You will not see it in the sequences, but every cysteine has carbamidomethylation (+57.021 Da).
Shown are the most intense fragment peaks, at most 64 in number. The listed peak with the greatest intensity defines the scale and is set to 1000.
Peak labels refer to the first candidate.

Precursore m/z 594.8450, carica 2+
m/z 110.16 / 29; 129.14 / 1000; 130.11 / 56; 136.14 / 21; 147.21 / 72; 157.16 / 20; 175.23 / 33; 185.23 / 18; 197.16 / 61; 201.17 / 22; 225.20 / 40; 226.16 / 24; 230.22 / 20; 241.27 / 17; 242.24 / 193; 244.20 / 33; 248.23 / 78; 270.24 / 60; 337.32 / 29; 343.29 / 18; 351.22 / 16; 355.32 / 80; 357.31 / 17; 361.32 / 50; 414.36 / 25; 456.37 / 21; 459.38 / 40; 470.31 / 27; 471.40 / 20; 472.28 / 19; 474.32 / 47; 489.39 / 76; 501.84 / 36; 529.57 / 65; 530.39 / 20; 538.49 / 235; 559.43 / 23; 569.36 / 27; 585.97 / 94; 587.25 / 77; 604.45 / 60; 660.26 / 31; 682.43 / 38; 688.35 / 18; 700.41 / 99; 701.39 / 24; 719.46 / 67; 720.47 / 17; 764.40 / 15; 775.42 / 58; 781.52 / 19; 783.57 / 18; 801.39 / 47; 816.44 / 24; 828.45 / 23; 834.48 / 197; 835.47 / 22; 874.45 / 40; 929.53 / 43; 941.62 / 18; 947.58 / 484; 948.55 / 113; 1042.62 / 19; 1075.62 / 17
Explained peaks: 129.14 y1-H2O | 147.21 y1 | 225.20 b2-NH3 | 230.22 y2-H2O | 242.24 b2 | 248.23 y2 | 337.32 b3-H2O | 355.32 b3 | 361.32 y3 | 470.31 b4 | 474.32 y8++ | 489.39 y4 | 538.49 y9++ | 585.97 prec-H2O++ | 604.45 y5 | 682.43 b6-H2O | 700.41 b6 | 719.46 y6 | 720.47 y6 isotope | 816.44 y7-H2O | 828.45 b7 | 834.48 y7 | 835.47 y7 isotope | 929.53 y8-H2O | 941.62 b8 | 947.58 y8 | 948.55 y8 isotope | 1042.62 b9
ID: LKIDDDKLTK (confidence 99%)
Elemental formula: C52H93N13O18
Calculated mass: 1187.6762 Da
Intensity explained: 75%
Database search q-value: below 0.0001
Residues the ladder does not order: none

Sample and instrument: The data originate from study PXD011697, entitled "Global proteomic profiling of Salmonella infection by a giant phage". Proteolytic enzyme: trypsin. Mass spectrometer used: Orbitrap Fusion Lumos. Low-resolution MS/MS; allow 0.5 m/z on fragment masses.